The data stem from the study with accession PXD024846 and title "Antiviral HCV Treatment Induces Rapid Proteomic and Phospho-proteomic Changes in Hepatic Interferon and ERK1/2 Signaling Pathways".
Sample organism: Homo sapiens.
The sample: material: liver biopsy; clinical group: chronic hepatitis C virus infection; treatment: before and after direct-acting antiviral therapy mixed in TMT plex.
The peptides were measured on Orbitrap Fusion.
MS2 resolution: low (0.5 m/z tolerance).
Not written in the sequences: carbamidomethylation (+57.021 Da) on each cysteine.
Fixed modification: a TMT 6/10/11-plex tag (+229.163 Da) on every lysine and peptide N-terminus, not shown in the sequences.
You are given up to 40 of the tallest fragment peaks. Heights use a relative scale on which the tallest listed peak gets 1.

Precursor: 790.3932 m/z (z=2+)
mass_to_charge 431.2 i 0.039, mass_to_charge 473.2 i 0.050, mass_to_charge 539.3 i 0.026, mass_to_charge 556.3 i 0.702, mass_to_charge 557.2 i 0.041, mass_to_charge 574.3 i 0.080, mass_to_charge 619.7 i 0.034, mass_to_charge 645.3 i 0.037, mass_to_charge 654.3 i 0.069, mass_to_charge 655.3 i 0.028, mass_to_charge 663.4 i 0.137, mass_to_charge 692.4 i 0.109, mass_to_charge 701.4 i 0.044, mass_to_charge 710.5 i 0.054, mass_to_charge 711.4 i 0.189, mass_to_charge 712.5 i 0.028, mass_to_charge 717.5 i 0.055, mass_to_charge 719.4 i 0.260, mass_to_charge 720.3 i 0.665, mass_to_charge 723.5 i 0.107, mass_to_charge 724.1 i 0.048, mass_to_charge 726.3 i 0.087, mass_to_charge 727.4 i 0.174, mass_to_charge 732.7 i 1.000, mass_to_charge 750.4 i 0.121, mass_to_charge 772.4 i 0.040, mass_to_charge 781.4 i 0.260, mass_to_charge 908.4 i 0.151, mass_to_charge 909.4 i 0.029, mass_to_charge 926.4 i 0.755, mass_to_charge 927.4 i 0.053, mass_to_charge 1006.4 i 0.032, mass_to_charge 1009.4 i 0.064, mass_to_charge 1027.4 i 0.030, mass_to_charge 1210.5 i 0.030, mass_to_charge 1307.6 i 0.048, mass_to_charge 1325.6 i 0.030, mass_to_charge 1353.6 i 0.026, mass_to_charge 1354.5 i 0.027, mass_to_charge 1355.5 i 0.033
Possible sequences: {"SRT[Phospho]PPSAPSQSR": 0.85, "S[Phospho]RTPPSAPSQSR": 0.10}
Too few site-determining ions to place the modification firmly.
Formula: C59[13C]4H108N20[15N]O24P
Theoretical neutral mass: 1578.7718 Da
Precursor error: +0.0 ppm
Bond coverage: 5 of 11
Taxon: Homo sapiens
Precursor neutral mass: 1578.772 Da
Explained peaks (top candidate): 473.2 -> b2, 556.3 -> b3-H3PO4, 574.3 -> y5, 645.3 -> y6, 654.3 -> b3, 655.3 -> b3 13C, 723.5 -> a4, 732.7 -> y7, 750.4 -> b5-H3PO4, 781.4 -> p-H2O^2+, 908.4 -> b7-H3PO4 or y9-H2O, 926.4 -> y9, 927.4 -> y9 13C, 1006.4 -> b7, 1009.4 -> y10-H3PO4, 1307.6 -> b11-H3PO4